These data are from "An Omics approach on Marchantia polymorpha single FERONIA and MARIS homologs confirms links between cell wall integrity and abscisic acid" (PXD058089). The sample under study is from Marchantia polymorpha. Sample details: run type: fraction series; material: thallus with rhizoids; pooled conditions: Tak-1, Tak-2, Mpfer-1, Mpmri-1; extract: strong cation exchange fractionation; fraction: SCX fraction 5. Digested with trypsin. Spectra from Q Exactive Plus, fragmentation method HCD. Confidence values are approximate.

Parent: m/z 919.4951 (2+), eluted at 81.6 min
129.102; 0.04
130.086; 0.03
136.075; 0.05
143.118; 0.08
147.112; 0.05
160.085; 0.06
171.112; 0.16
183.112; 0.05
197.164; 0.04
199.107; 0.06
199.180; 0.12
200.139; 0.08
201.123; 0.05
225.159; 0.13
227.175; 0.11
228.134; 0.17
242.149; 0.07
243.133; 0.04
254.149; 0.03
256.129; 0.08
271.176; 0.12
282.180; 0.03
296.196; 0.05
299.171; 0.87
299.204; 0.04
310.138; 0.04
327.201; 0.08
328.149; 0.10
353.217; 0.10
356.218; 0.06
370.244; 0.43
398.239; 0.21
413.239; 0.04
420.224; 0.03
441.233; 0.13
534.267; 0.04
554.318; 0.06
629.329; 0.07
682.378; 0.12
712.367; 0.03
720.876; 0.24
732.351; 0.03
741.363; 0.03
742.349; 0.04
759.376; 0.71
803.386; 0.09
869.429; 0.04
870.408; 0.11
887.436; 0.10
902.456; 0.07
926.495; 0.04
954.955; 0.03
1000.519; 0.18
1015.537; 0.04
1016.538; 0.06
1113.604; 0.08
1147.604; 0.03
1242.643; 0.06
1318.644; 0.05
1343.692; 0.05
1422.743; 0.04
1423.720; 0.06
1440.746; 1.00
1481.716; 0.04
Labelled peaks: {"y1-H2O+": 129.102, "y1-NH3+": 130.086, "a2+": 143.118, "y1+": 147.112, "b2+": 171.112, "int PT": 199.107, "int VAG": 228.134, "b3+": 242.149, "int EI": 243.133, "int GVP": 254.149, "a4+": 271.176, "b4+": 299.171, "int PTE-H2O": 310.138, "int VAGV": 327.201, "int PTE": 328.149, "a5+": 370.244, "b5+": 398.239, "y3+": 420.224, "int PTEI": 441.233, "y4+": 534.267, "int PTEIL": 554.318, "int PTEILQ": 682.378, "y12-NH3++": 712.367, "y12++": 720.876, "y6-H2O+": 741.363, "y6-NH3+": 742.349, "y6+": 759.376, "y7-H2O+": 869.429, "y7-NH3+": 870.408, "y7+": 887.436, "y8+": 1000.519, "y9+": 1113.604, "y10+": 1242.643, "y11+": 1343.692, "y12-H2O+": 1422.743, "y12-NH3+": 1423.720, "y12+": 1440.746}
Peptide: AVAGVPTEILQPQNSWK [confident, 99%]
Formula: C83H132N22O25; Calculated mass: 1836.9734 Da; Mass error: +1.2 ppm; Cleavages seen: 13 of 16
Looks chimeric with: LLEYGNMLVAEQDNVK (2+), giving b2+ 227.175, b3+ 356.218, y6+ 732.351, y7+ 803.386, y8+ 902.456, y9+ 1015.537